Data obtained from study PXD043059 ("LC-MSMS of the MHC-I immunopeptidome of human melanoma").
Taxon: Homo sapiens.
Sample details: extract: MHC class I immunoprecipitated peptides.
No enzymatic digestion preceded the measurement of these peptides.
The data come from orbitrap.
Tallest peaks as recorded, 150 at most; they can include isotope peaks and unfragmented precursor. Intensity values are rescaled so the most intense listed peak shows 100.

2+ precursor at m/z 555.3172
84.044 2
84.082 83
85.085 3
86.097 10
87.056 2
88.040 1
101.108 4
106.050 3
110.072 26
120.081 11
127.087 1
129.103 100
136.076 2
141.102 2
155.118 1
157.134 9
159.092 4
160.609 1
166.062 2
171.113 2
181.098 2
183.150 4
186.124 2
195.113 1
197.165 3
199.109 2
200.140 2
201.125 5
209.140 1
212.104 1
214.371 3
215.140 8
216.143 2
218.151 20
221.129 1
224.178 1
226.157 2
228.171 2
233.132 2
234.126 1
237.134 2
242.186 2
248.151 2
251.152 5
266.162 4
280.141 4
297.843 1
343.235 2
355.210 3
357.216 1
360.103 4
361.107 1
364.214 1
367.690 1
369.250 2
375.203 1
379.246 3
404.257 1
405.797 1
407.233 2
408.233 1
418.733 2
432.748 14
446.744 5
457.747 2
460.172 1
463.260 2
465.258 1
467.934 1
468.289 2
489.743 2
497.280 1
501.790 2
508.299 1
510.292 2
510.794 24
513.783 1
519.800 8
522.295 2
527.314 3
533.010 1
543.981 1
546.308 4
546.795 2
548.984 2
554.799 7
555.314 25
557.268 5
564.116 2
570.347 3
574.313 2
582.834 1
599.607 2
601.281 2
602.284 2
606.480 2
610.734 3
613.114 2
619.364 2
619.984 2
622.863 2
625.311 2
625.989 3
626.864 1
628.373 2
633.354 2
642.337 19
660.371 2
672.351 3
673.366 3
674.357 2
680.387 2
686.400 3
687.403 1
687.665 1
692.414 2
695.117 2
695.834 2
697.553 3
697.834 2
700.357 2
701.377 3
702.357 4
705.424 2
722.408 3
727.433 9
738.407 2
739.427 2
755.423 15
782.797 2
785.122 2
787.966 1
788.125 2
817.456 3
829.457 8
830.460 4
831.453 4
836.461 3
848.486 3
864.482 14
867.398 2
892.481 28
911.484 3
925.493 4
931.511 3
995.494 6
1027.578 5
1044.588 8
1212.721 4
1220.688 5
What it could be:
* ALWRDLHKA	99%
PTMs: none
Precursor mass error: +5.1 ppm
Explained intensity: 46%
Bond coverage: 8 of 8
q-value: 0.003
Organism: Homo sapiens
Peak assignments: 218.15 (y2 +KA); 355.21 (y3 +H); 468.29 (y4 +L); 739.43 (y6 +RD); 925.49 (y7 +W); 463.26 (y7^2); 519.80 (y8^2 +L); 527.31 (b4); 642.34 (b5 +D); 755.42 (b6 +L); 892.48 (b7 +H); 446.74 (b7^2); 510.79 (b8^2 +K); 200.14 (y2-H2O); 201.13 (y2-NH3); 722.41 (y6-NH3); 510.29 (b4-NH3); 625.31 (b5-NH3); 738.41 (b6-NH3); 501.79 (b8-H2O^2); 157.13 (a2); 864.48 (a7); 546.31 (precursor-H2O^2); 546.80 (precursor-NH3^2); 555.31 (precursor^2); 379.25 (LHK internal); 84.08 (immonium K-NH3); 86.10 (immonium L/I); 88.04 (immonium D); 101.11 (immonium K); 110.07 (immonium H); 159.09 (immonium W); 85.09 (immonium K-NH3 iso1)
Further peaks fit a co-eluting peptide: KLDEDVKM(ox)I/2 at m/z 553.79, with 242.19 (b2); 357.22 (b3); 407.23 (y3); 601.28 (b5); 700.36 (b6)